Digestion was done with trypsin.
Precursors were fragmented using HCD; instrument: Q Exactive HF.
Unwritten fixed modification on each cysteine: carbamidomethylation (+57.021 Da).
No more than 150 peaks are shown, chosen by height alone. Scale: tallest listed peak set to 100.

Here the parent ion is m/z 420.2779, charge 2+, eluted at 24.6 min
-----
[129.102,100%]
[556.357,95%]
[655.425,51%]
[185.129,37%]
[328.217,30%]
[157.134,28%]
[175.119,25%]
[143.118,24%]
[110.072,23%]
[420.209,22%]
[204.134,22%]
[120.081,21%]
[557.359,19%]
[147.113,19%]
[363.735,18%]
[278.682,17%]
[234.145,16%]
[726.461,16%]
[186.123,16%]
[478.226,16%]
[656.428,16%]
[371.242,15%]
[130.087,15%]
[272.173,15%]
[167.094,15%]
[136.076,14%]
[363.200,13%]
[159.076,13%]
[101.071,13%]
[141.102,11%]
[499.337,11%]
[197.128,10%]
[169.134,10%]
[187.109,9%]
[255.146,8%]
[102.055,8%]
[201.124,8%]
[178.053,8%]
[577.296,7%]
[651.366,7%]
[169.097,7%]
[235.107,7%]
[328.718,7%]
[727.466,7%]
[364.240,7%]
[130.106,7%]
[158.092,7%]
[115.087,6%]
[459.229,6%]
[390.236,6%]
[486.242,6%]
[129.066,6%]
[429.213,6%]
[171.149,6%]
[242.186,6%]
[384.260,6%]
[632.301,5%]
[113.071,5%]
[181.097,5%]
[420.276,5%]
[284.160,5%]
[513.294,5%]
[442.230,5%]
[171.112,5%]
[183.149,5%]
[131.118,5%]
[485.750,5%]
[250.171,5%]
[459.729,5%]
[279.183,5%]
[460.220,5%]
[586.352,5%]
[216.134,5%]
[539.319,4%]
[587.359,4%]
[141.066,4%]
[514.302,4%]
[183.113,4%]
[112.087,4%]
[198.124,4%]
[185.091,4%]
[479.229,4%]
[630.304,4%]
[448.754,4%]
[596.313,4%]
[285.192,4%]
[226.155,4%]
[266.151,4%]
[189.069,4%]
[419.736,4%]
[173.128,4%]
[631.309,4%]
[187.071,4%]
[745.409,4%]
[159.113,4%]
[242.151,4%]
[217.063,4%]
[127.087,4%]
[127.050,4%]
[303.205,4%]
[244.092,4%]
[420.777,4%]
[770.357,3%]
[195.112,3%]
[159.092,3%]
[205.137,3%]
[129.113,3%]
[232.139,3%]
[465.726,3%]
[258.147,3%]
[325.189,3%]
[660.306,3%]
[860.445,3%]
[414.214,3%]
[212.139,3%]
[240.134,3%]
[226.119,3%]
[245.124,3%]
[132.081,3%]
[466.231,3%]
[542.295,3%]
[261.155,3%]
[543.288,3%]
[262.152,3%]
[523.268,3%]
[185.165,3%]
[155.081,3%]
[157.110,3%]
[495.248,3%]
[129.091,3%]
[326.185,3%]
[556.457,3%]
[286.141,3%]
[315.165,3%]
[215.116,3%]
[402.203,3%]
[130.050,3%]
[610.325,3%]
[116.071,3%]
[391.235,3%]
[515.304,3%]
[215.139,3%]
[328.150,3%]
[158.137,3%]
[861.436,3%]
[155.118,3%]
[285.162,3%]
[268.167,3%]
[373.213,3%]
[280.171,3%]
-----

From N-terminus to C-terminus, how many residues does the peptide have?
8 residues.

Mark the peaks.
[(556.357, "y(5)"), (655.425, "y(6)"), (185.129, "b(2)"), (328.217, "y(6)++"), (157.134, "a(2)"), (175.119, "y(1)"), (557.359, "y(5) isotope"), (363.735, "y(7)++"), (278.682, "y(5)++"), (726.461, "y(7)"), (656.428, "y(6) isotope"), (371.242, "y(3)"), (272.173, "y(2)"), (499.337, "y(4)"), (255.146, "y(2)-NH3"), (328.718, "y(6)++ isotope"), (727.466, "y(7) isotope"), (364.240, "y(7)++ isotope"), (158.092, "y(1)-NH3"), (384.260, "VGKV internal"), (420.276, "prec++"), (250.171, "y(4)++"), (279.183, "y(5)++ isotope"), (112.087, "immonium R-NH3"), (285.192, "VGK internal"), (226.155, "b(5)-H2O++"), (420.777, "prec++ isotope"), (129.113, "immonium R"), (157.110, "y(1)-H2O"), (158.137, "a(2) isotope")]

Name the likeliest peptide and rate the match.
1. LAVGKVPR [secure]

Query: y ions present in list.
y1, y2, y3, y4, y5, y6 and y7.

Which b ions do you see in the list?
b2.